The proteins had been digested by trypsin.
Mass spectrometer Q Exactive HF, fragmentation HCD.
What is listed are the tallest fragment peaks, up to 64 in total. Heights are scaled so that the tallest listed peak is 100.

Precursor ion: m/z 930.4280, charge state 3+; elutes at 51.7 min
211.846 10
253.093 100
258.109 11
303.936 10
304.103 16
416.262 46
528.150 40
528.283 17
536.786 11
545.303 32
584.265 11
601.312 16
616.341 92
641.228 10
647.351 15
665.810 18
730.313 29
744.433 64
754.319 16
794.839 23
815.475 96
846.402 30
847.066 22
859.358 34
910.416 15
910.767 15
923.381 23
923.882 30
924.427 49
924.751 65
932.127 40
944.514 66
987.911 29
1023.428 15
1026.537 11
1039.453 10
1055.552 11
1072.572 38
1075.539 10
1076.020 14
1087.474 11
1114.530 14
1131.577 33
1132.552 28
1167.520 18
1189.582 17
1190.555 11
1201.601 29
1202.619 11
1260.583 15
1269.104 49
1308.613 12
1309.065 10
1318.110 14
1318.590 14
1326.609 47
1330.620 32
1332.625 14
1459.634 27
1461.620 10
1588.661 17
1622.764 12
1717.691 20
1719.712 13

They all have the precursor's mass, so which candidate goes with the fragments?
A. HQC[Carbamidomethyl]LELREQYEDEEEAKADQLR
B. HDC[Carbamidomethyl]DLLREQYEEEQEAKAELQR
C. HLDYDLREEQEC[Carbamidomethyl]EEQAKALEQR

Best fit: B
Matched b and y fragment ions: 2 for A, 32 for B and 17 for C.

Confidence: very strong, 99%
Peak labels:
- b2, 253.093
- internal EQ, 258.109
- y3, 416.262
- b4, 528.150
- y4-17, 528.283
- y9(2+), 536.786
- y4, 545.303
- b9(2+), 584.265
- y10(2+), 601.312
- y5, 616.341
- b5, 641.228
- b11(2+), 730.313
- y6, 744.433
- b6, 754.319
- b12(2+), 794.839
- y7, 815.475
- y20(3+), 846.402
- b13(2+), 859.358
- b7, 910.416
- b14(2+), 923.381
- b14(2+)+i, 923.882
- precursor-18(3+), 924.427
- precursor-17(3+), 924.751
- y8, 944.514
- b15(2+), 987.911
- b16(2+), 1023.428
- b8, 1039.453
- y9-17, 1055.552
- y9, 1072.572
- b17(2+), 1087.474
- y18(2+), 1131.577
- b9, 1167.520
- y10, 1201.601
- y20-17(2+), 1260.583
- y20(2+), 1269.104
- y21-17(2+), 1318.110
- y21(2+), 1326.609
- b11, 1459.634
- b12, 1588.661
- y13, 1622.764
- b13, 1717.691